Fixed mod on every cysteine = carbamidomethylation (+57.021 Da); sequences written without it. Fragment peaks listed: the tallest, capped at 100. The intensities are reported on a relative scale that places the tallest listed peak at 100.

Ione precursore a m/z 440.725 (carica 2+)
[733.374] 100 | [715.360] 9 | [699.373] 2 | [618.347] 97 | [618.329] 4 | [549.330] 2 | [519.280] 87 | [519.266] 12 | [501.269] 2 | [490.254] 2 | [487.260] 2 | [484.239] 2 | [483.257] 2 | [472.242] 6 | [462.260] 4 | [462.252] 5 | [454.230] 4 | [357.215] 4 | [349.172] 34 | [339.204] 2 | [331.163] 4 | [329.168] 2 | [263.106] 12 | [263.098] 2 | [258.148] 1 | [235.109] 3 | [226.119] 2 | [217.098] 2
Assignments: 235.11 = a2, 258.15 = internal GLS, 263.11 = b2, 331.16 = y3-H2O, 349.17 = y3, 357.22 = internal VGLS, 462.25 = y4, 501.27 = y5-H2O, 519.28 = y5, 618.35 = y6, 715.36 = y7-H2O, 733.37 = y7
Putative peptide: FDVGLSDK
Estimated probability: 0.99
Elemental formula: C39H61N9O14; Intensity explained: 87%; Cleavages seen: 5 of 7; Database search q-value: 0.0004; Neutral mass: 879.435 Da; Order not shown by the fragments: S6-K8

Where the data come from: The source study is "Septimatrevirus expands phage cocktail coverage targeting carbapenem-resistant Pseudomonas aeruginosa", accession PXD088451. Proteolysis was carried out with trypsin. Recorded on timsTOF HT.